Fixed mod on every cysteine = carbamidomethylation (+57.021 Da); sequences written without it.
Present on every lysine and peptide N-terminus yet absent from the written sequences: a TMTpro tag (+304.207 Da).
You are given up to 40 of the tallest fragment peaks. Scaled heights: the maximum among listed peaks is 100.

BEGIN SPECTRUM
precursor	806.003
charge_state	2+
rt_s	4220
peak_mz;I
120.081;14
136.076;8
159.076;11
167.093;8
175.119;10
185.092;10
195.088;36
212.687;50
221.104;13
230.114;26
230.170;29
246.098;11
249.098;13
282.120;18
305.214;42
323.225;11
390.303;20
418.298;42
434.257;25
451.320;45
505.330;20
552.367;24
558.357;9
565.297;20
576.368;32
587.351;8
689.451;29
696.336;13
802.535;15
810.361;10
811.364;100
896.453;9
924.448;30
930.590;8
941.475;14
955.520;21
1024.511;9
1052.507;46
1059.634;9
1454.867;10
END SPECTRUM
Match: LSALLQETK
Probability correct: 99%
Alternatives: none
Chemical formula: C60[13C]14H129N13[15N]4O21; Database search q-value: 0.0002; Source protein: General vesicular transport factor p115 (Uso1, P41542); Protein's organism: Rattus norvegicus; Neutral mass: 1609.991 Da
Fragment ions:
y1 451.320
cleaved tag 305.214
b1 418.298
b3 576.368
b4 689.451
y2 552.367
a1 390.303
b2 505.330
b5 802.535
b7 1059.634
b3-H2O 558.357
b6 930.590

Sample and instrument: Derived from Rattus norvegicus. Experimental condition: material: whole brain. Digestion was done with trypsin. Fragment spectra were generated by HCD and measured on Orbitrap Fusion.